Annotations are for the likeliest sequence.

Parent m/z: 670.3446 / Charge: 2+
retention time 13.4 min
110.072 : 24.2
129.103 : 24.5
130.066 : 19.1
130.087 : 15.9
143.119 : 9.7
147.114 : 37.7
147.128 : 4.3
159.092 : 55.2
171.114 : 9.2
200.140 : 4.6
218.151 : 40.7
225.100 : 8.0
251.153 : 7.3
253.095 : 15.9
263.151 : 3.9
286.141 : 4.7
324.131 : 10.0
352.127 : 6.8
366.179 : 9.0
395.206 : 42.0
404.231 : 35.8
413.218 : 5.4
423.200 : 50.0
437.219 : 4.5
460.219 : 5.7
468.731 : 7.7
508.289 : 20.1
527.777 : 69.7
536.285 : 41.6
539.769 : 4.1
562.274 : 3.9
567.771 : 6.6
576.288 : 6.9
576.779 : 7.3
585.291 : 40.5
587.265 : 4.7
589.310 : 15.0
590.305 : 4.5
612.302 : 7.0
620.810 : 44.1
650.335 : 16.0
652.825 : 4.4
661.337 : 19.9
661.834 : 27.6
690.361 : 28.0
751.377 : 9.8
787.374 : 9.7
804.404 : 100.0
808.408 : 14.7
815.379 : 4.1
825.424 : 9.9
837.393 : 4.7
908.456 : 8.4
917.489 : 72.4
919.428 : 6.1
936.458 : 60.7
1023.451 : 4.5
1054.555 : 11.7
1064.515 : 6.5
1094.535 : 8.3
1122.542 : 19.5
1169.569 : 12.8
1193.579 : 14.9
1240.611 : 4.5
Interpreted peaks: 147.114 -> y1 +K | 218.151 -> y2 +A | 404.231 -> y3 +W | 589.310 -> y5 +GQ | 690.361 -> y6 +T | 804.404 -> y7 +N | 917.489 -> y8 +I | 1054.555 -> y9 +H | 527.777 -> y9++ | 1169.569 -> y10 +D | 585.291 -> y10++ | 1240.611 -> y11 +A | 620.810 -> y11++ | 171.114 -> b2 +VA | 286.141 -> b3 +D | 423.200 -> b4 +H | 536.285 -> b5 +I | 650.335 -> b6 +N | 751.377 -> b7 +T | 936.458 -> b9 +GQ | 468.731 -> b9++ | 1122.542 -> b10 +W | 1193.579 -> b11 +A | 129.103 -> y1-H2O | 130.087 -> y1-NH3 | 200.140 -> y2-H2O | 787.374 -> y7-NH3 | 576.288 -> y10-H2O++ | 576.779 -> y10-NH3++ | 612.302 -> y11-NH3++ | 919.428 -> b9-NH3 | 460.219 -> b9-NH3++ | 143.119 -> a2 | 395.206 -> a4 | 508.289 -> a5 | 661.337 -> precursor-H2O++ | 661.834 -> precursor-NH3++ | 225.100 -> DH-CO internal | 251.153 -> HI internal | 253.095 -> DH internal | 324.131 -> ADH internal | 366.179 -> DHI internal | 437.219 -> ADHI internal | 110.072 -> imm. H | 159.092 -> imm. W
Top hit: VADHINTGQWAK
Conf.: 0.99
PTMs: none; Monoisotopic mass: 1338.6680 Da; Precursor error: +4.9 ppm; Explained intensity: 89%; Protein's organism: Acididesulfobacillus acetoxydans; Observed mass: 1338.675 Da

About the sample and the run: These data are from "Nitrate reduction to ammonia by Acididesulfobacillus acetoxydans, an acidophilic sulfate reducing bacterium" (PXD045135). The biological source of the sample is Acididesulfobacillus acetoxydans. Sample details: strain: DSM 29876; material: cells; medium: anoxic basal medium with glycerol and yeast extract; time: mid-exponential phase; treatment: sulfate as electron acceptor (20 mM sulfate). Protein digestion was performed with trypsin. The spectra come from Orbitrap Exploris 480, and fragmentation was by HCD.